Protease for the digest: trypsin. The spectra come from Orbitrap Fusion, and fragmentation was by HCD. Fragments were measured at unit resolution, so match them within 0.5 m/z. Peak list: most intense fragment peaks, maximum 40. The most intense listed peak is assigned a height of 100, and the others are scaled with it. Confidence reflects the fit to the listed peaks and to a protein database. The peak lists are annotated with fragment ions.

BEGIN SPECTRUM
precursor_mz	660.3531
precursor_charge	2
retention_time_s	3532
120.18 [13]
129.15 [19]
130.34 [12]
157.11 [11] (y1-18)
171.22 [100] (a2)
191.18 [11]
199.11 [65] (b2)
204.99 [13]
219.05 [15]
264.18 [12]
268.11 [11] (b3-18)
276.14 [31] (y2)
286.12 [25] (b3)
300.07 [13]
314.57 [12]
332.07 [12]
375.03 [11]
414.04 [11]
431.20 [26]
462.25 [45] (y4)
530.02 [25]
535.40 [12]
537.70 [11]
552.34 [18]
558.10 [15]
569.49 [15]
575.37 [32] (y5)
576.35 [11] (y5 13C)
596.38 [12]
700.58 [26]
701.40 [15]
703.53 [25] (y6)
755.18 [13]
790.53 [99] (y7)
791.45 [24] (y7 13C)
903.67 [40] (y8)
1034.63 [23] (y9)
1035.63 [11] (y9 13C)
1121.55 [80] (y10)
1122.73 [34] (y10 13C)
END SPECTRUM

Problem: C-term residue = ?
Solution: The residue is arginine (R).

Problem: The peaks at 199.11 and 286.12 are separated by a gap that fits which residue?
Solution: Here the gap is 87.01, a match for serine (S) with its residue mass of 87.03.

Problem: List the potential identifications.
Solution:
1) VVSMLSQLGETR (prob. 99%)

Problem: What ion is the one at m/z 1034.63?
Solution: For m/z 1034.63, the assignment is y9: the last 9 residues (MLSQLGETR), charge 1+.

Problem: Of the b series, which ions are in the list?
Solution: b2 and b3.

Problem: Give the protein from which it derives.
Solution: Squalene--hopene cyclase (shc, A0A1S1NYH7), residues 479 to 490.